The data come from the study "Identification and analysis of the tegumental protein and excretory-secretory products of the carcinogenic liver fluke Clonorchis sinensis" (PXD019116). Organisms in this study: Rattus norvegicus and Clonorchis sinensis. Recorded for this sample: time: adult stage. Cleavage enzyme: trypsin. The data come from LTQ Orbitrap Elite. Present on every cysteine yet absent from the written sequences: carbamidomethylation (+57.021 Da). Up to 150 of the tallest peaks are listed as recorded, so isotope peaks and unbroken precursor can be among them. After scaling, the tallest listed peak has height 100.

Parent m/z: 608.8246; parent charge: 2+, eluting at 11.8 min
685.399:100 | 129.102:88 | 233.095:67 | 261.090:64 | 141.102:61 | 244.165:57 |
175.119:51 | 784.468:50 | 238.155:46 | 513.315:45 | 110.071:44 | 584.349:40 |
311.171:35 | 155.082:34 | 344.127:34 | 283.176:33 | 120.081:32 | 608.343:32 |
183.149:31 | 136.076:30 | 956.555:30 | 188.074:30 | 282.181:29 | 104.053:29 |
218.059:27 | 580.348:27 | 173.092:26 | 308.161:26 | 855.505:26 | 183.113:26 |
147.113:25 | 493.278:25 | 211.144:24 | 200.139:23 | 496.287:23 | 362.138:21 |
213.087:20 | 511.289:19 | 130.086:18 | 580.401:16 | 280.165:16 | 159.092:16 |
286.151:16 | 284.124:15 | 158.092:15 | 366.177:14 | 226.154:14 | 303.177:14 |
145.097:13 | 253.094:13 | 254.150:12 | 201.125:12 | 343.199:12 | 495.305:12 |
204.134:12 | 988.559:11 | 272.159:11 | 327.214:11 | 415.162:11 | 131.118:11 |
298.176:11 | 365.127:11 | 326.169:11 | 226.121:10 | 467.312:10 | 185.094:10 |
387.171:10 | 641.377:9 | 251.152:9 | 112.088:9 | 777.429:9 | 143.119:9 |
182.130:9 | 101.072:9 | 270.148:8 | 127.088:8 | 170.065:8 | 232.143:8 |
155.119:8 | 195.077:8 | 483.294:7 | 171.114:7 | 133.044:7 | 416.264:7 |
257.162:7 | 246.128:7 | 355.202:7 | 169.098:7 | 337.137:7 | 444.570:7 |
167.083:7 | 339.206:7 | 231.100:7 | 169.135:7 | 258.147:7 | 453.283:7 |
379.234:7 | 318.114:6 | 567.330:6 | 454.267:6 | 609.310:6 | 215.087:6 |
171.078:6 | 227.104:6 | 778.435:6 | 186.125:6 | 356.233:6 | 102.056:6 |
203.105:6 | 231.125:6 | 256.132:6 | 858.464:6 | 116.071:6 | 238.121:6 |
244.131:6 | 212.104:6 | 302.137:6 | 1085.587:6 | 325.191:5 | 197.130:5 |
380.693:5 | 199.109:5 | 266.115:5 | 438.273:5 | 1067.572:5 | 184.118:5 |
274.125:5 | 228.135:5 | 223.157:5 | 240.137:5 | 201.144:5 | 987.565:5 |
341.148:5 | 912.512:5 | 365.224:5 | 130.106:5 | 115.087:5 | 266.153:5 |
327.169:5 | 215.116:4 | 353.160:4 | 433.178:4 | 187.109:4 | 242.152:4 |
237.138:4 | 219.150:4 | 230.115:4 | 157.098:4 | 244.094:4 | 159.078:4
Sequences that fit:
1. METAVTAPIAGR - very high
Mods: none
Calculated mass: 1215.6282 Da
Share of listed intensity explained: 34%
Cleavages seen: 11 of 11
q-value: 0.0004
Protein match: Pyruvate carboxylase (CSKR_100146, A0A8T1LZE6)
Species: Clonorchis sinensis
Measured neutral mass: 1215.635 Da
What each peak is:
102.056	Imm-E
104.053	Imm-M
112.088	Imm-R-NH3
158.092	y1-NH3
175.119	y1
215.116	y2-NH3
232.143	y2
233.095	a2
242.152	internal IAG
254.150	internal TAV-H2O
261.090	b2
272.159	internal TAV
282.181	internal API
284.124	internal ETA-H2O
286.151	y3-NH3
302.137	internal ETA
303.177	y3
339.206	internal PIAG
343.199	y7²⁺
344.127	b3-H2O
362.138	b3
415.162	b4-H2O
416.264	y4
433.178	b4
496.287	y5-NH3
513.315	y5
567.330	y6-NH3
584.349	y6
685.399	y7
784.468	y8
855.505	y9
956.555	y10
1085.587	y11